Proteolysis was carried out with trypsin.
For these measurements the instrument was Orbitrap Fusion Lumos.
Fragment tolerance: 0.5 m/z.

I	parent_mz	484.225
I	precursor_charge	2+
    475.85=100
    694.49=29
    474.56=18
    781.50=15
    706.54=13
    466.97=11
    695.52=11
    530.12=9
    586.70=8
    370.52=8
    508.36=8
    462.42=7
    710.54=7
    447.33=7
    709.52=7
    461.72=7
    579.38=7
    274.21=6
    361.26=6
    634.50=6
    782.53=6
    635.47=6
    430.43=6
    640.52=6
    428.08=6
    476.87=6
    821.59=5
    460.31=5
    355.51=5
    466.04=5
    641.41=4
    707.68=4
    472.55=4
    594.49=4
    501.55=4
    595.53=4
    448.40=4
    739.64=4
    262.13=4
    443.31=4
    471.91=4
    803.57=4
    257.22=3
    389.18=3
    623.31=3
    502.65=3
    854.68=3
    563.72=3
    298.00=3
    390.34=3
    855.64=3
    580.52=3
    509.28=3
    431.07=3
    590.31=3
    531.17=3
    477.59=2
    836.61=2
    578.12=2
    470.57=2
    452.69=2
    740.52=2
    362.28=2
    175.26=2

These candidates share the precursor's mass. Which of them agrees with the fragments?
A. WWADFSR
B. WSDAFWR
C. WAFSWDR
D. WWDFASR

The peptide is WSDAFWR (B).

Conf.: near certain
Annotated peaks: {"175.26": "y1", "274.21": "b2", "389.18": "b3", "460.31": "b4", "508.36": "y3", "509.28": "y3+i", "694.49": "y5", "695.52": "y5+i", "781.50": "y6", "782.53": "y6+i"}